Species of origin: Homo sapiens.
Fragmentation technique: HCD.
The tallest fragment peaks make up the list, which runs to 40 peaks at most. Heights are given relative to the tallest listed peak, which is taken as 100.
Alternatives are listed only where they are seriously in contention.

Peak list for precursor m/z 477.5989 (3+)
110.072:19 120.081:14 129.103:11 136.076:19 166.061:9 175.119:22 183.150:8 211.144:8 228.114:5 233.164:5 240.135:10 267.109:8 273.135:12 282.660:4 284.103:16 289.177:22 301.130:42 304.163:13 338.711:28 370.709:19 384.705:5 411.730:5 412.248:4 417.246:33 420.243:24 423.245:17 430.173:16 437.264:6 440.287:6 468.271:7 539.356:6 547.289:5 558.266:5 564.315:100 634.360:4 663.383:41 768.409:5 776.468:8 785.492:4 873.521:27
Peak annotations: Imm-H at 110.072 | Imm-F at 120.081 | Imm-Y at 136.076 | y1+ at 175.119 | int PL-CO at 183.150 | int PL at 211.144 | int HE at 267.109 | a2+ at 273.135 | y4++ at 282.660 | b2+ at 301.130 | y2+ at 304.163 | b6++ at 384.705 | y3+ at 417.246 | y10+++ at 423.245 | b3+ at 430.173 | y7++ at 437.264 | y4-NH3+ at 547.289 | b4+ at 558.266 | y4+ at 564.315 | y10++ at 634.360 | y5+ at 663.383 | b6+ at 768.409 | y6+ at 776.468 | y7+ at 873.521
Assignment: YHEKPLVFLER, probability 0.99
Mods: none
Theoretical neutral mass: 1429.7718 Da
Bonds covered: 10 of 10
Neutral mass: 1429.775 Da